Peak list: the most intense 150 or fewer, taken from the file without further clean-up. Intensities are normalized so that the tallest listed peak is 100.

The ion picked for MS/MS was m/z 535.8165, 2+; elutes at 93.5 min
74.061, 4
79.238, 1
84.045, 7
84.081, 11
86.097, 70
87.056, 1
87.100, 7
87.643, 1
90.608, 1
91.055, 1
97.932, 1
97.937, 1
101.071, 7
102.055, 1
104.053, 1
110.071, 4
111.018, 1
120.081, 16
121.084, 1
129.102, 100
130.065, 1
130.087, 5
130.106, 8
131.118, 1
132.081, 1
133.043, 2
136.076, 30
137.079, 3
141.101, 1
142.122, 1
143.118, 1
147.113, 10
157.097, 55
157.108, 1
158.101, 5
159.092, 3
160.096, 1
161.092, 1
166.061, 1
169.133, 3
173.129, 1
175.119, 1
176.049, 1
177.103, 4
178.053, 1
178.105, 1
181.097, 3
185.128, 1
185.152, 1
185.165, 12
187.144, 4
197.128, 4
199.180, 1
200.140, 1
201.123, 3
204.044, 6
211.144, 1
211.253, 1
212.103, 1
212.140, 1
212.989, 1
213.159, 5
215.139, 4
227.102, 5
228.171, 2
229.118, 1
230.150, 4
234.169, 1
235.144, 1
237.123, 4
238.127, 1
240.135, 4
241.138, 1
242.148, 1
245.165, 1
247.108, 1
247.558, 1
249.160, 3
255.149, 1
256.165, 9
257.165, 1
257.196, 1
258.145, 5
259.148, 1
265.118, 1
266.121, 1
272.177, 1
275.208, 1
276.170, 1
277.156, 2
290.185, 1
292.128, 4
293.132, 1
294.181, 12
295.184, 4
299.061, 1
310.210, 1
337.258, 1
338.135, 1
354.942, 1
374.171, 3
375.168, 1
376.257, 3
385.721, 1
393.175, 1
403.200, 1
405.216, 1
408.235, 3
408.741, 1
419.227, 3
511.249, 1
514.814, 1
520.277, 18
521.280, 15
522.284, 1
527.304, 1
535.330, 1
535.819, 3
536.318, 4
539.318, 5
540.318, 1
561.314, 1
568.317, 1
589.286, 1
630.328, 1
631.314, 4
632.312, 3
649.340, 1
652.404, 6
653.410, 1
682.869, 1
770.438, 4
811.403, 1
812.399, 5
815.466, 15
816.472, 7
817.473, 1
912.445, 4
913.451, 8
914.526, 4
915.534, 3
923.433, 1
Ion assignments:
147.113  y1
275.208  y2
376.257  y3
539.318  y4
652.404  y5
815.466  y6
408.235  y6++
914.526  y7
157.097  b1
256.165  b2
419.227  b3
130.087  y1-NH3
257.196  y2-H2O
129.102  a1
228.171  a2
527.304  precursor-NH3++
535.819  precursor++
212.140  internal TK-H2O
230.150  internal TK
237.123  internal YT-CO
247.108  internal YT-H2O
249.160  internal YL-CO
265.118  internal YT
277.156  internal YL
74.061  imm T
84.081  imm K-NH3
86.097  imm L/I
136.076  imm Y
87.100  imm L/I isotope
130.106  a1 isotope
137.079  imm Y isotope
158.101  b1 isotope
238.127  internal YT-CO isotope
257.165  b2 isotope
408.741  y6++ isotope
540.318  y4 isotope
653.410  y5 isotope
816.472  y6 isotope
817.473  y6 2nd isotope
915.534  y7 isotope
Hits:
1. [Carbamyl]-LVYLYTKK - very likely, 90%
Modifications: carbamylation on the N-terminus
Elemental formula: C52H83N11O13
Bond coverage: 7 of 7
Protein: Large ribosomal subunit protein eL34 (NEMVEDRAFT_v1g237122, A7SCX9)
Residues: 30-37
Neutral mass: 1069.618 Da
Stretches of unproven order: none

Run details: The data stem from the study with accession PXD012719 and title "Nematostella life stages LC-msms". Sample origin: Nematostella vectensis. Proteins were cut into peptides with trypsin. For these measurements the instrument was Q Exactive and fragmentation was done by HCD.